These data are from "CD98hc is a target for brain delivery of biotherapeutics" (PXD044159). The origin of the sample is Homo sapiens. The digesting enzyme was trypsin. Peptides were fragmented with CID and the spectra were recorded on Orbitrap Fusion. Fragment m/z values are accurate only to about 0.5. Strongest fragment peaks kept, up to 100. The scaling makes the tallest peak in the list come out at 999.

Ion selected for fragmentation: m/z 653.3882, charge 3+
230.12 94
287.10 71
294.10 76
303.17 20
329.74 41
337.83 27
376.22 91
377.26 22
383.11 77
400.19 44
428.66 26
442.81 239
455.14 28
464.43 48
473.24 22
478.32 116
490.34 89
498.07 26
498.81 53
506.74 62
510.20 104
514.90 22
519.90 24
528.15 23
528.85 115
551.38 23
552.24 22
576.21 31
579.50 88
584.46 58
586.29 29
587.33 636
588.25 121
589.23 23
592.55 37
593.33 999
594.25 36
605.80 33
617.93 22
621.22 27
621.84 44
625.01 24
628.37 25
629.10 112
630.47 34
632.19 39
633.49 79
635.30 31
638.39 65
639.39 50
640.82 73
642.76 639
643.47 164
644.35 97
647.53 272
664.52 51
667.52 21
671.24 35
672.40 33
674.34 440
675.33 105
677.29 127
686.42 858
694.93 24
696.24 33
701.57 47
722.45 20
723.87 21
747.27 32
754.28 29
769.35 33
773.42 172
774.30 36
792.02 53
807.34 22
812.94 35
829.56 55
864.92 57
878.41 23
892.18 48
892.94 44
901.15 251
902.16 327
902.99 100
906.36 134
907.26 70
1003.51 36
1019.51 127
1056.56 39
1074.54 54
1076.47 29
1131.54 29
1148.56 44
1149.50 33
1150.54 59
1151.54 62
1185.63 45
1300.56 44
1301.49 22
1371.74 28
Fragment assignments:
- y1, 376.22
- y1 M+1, 377.26
- b4^2 or y6-H2O^2, 442.81
- y2-NH3, 473.24
- b5^2, 478.32
- y2, 490.34
- b6^2 or y8-H2O^2, 528.85
- y3, 587.33
- y3 M+1, 588.25
- b7^2, 593.33
- a2, 630.47
- b8^2, 642.76
- parent-H2O^3, 647.53
- y4, 674.34
- y4 M+1, 675.33
- b9-H2O^2, 677.29
- b9^2, 686.42
- y5, 773.42
- y5 M+1, 774.30
- b11^2, 792.02
- y11^2, 829.56
- y7, 1003.51
- b6, 1056.56
- y8, 1074.54
- b7, 1185.63
- y10, 1300.56
- y10 M+1, 1301.49
- b9, 1371.74
Peptide matches:
1. (tmt)-AK(tmt)PEATEVSPNK(tmt), probability 99%
Theoretical neutral mass: 1957.1453 Da; Mass error: -1.3 ppm; Intensity explained: 58%; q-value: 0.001; Termini: one end was not made by the enzyme